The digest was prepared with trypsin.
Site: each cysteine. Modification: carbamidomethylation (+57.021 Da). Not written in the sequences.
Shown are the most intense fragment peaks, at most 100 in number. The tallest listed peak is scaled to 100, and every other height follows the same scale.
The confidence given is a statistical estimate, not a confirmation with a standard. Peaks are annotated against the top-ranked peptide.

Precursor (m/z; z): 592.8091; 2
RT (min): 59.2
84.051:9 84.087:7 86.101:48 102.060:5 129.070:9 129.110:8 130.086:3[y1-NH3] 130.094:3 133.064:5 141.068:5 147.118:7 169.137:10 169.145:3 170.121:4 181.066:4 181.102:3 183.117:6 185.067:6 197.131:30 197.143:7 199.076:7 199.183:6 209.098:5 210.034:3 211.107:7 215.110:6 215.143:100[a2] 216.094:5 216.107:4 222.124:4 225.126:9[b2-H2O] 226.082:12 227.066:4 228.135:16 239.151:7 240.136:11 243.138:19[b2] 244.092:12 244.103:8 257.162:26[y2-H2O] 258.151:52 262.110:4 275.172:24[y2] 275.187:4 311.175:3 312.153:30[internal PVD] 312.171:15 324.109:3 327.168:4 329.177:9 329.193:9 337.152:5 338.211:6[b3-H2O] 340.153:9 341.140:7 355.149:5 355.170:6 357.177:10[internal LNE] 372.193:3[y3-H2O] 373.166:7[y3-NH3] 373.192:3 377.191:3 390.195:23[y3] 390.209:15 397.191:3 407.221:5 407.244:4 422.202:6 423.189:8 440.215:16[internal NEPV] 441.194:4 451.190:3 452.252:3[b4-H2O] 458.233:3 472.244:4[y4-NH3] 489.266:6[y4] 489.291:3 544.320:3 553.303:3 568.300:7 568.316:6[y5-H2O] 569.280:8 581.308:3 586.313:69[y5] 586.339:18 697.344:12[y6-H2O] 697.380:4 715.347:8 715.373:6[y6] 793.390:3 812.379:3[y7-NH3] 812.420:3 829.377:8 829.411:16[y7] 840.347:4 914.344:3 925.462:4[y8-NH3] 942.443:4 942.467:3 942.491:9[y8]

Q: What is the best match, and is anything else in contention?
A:
#1 ELLNEPVDQK - confident, 99%

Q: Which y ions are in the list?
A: y2, y3, y4, y5, y6, y7 and y8.

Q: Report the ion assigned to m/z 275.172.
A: What appears at m/z 275.172 is y2, namely the last 2 residues (QK), charge 1+.

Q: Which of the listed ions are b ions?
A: b2.